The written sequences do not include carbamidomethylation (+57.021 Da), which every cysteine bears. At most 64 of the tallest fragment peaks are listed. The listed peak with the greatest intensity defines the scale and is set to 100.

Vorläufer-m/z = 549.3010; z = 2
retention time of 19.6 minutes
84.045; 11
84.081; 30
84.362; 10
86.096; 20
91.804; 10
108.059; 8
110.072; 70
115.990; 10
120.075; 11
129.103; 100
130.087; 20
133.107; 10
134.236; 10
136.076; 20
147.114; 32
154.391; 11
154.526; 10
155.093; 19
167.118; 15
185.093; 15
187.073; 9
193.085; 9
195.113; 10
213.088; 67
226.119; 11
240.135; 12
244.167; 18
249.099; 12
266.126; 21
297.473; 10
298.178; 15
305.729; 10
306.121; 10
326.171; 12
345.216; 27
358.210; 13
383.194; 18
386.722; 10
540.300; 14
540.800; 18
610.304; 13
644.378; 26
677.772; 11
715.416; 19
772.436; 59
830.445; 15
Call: (+26.02)-EGLGAGNKPTK 0.85
Modifications: an acetaldehyde adduct on the N-terminus | Theoretical neutral mass: 1096.5877 Da | Cleavages seen: 6 of 10 | Protein's organism: Prevotella intermedia | Measured neutral mass: 1096.587 Da | Stretches of unproven order: E1-G2, G6-K8, P9-T10
Peak identities: [(84.045, "imm. E-H2O"), (84.081, "imm. K-NH3"), (86.096, "imm. L/I"), (129.103, "y1-H2O"), (130.087, "y1-NH3"), (147.114, "y1"), (185.093, "a2"), (213.088, "b2"), (298.178, "a3"), (326.171, "b3"), (345.216, "y3"), (358.210, "y7 2+"), (383.194, "b4"), (386.722, "y8 2+"), (540.300, "precursor-H2O 2+"), (540.800, "precursor-H2O 2+ iso1"), (644.378, "y6"), (715.416, "y7"), (772.436, "y8")]

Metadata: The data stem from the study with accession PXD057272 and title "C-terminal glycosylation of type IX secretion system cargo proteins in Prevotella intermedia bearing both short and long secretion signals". Species sampled: Prevotella intermedia ATCC 25611 = DSM 20706. Recorded for this sample: strain: ATCC 25611; medium: brain-heart infusion and tryptic soy broth with hemin, vitamin K and cysteine; time: 24 h growth. For digestion, trypsin was used. Tandem mass spectra were obtained on Orbitrap Fusion Lumos.